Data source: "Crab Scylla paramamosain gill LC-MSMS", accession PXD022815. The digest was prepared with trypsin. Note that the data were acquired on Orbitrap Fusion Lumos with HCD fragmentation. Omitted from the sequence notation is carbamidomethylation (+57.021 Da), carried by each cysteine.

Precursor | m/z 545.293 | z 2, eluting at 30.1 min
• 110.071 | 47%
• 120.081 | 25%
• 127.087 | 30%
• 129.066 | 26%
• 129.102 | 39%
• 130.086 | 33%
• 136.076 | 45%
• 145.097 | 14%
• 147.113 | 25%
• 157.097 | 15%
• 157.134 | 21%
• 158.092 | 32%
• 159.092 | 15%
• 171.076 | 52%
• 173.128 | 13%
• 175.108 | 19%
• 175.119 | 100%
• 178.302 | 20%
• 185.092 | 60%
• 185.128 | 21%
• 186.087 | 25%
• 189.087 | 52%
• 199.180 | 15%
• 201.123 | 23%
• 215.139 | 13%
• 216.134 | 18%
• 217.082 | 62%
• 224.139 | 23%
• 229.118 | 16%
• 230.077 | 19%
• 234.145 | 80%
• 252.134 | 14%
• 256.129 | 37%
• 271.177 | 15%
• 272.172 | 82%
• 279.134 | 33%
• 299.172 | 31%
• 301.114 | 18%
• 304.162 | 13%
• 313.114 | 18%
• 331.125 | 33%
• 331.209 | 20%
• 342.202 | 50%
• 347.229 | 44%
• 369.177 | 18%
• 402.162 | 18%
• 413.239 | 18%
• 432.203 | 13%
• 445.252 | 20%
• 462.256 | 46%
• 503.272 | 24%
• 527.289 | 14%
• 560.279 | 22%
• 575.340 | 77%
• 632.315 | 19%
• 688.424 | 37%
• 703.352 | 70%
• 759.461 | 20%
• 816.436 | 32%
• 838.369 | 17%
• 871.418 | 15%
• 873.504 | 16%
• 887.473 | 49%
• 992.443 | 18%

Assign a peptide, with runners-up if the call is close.
1) TDNAILDISK 99%

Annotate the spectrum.
  147.11 y1
  234.15 y2
  347.23 y3
  462.26 y4
  575.34 y5
  688.42 y6
  759.46 y7
  873.50 y8
  217.08 b2
  331.13 b3
  402.16 b4
  129.10 y1-H2O
  130.09 y1-NH3
  216.13 y2-H2O
  313.11 b3-H2O
  189.09 a2
  299.17 internal-NAI
  301.11 internal-DNA
  342.20 internal-ILD
  413.24 internal-AILD

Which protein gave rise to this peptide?
Basement membrane-specific heparan sulfate proteoglycan core protein (O3P69_003490, A0AAW0UMJ9), residues 1995 to 2004.

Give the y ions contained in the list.
y1, y2, y3, y4, y5, y6, y7 and y8.